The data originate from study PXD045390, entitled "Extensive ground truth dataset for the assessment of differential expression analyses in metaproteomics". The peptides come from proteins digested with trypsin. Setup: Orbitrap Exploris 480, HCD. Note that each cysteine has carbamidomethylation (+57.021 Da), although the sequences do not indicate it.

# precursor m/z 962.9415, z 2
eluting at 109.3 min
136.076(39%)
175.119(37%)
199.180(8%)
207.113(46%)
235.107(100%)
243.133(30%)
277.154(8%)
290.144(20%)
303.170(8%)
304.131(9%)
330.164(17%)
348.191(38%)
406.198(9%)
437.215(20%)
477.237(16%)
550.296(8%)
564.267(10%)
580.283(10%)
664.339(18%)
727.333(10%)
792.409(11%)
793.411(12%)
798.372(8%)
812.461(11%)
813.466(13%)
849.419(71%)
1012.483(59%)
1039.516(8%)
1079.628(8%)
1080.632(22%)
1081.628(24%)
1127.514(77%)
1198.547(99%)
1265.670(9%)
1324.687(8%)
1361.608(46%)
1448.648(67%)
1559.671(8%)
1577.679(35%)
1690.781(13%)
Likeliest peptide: AYLESYADYGQNLFDR
Certainty: 99%
Close rivals: nothing close
Molecular formula: C87H121N21O29 | Backbone bonds with an ion: 14 of 15 | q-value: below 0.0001 | Residues whose order the peaks leave open: A1-Y2
Ion assignments:
mz,ion
235.11,b2
1198.55,y10
1127.51,y9
849.42,y7
1448.65,y12
1012.48,y8
1361.61,y11
207.11,a2
136.08,immonium Y
348.19,b3
175.12,y1
1577.68,y13
243.13,int(LE)
437.22,y3
290.14,y2
664.34,y5
330.16,int(LES)
477.24,b4
1690.78,y14
792.41,y6
564.27,b5
727.33,b6
406.20,int(YLE)
1559.67,y13-H2O
277.15,int(YL)
550.30,y4
798.37,b7